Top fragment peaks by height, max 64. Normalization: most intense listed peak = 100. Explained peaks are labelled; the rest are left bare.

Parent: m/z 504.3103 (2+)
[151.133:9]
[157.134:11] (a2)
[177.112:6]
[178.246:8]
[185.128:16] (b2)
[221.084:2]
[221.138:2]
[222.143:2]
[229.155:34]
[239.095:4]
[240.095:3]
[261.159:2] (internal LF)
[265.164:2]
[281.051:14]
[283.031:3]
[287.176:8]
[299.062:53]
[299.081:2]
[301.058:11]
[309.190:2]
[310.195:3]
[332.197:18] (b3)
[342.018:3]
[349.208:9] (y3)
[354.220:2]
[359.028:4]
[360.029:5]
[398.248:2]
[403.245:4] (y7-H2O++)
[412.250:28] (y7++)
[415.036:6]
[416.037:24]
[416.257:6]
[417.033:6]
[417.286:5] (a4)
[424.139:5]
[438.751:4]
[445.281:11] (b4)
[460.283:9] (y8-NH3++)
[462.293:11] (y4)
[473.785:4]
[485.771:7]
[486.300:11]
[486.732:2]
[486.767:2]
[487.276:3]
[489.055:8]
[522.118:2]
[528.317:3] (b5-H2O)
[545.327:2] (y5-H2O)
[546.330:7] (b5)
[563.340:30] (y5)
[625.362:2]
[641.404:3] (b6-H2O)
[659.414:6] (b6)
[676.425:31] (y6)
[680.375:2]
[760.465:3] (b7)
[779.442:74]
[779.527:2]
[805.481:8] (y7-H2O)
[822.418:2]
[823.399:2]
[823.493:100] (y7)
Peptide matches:
1. ALFLTLTTK (99%)
Formula: C48H82N10O13 | Monoisotopic mass: 1006.6063 Da | Precursor error: -0.2 ppm | Explained intensity: 47% | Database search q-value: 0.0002 | Protein match: Cytochrome c oxidase subunit 2 (MT-CO2, P00403) | Position in protein: 41-49 | Stretches of unproven order: A1-L2, T8-K9

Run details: The biological source of the sample is Homo sapiens. Sample conditions: material: CD34-enriched hematopoietic progenitor cells from mobilized blood; clinical group: benign (no hematological malignancy); extract: HLA class I peptides (W6/32 immunoaffinity); method: nano-LC-MS/MS, Orbitrap Fusion Lumos, CID, positive. Peptides analyzed as is, no protease digest. Fragmentation was done with CID.